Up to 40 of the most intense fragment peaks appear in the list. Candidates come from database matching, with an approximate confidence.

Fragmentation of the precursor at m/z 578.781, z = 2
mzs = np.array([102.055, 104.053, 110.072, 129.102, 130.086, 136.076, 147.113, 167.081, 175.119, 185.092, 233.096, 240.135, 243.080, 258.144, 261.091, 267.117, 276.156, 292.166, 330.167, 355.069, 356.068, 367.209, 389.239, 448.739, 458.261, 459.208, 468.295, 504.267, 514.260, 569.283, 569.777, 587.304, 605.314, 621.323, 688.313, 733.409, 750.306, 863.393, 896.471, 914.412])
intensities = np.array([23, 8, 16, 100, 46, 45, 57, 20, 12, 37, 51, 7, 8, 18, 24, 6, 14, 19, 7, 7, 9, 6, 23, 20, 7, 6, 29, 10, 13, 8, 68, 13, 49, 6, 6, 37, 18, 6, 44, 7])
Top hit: EMYKTDLEK
Conf.: very high
Molecular formula: C50H81N11O18S
Theoretical neutral mass: 1155.5482 Da
Cleavages seen: 8 of 8
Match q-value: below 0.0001
Residues the ladder does not order: none
Interpreted peaks: [(102.055, "a1"), (104.053, "imm M"), (129.102, "y1-18"), (130.086, "y1-17"), (136.076, "imm Y"), (147.113, "y1"), (233.096, "a2"), (243.080, "b2-18"), (258.144, "y2-18"), (261.091, "b2"), (276.156, "y2"), (292.166, "YK internal"), (330.167, "TDL internal"), (367.209, "y6(2+)"), (389.239, "y3"), (448.739, "y7(2+)"), (458.261, "KTDL internal"), (459.208, "TDLE internal"), (504.267, "y4"), (514.260, "y8(2+)"), (569.777, "p-18(2+)"), (587.304, "y5-18"), (605.314, "y5"), (733.409, "y6"), (750.306, "b6-18"), (863.393, "b7-18"), (896.471, "y7")]

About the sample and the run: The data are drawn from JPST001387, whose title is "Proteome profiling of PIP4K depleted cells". Species of origin: Homo sapiens. Sample details: strain: U2OS; material: cells. The protease here was trypsin. Source instrument: Q Exactive.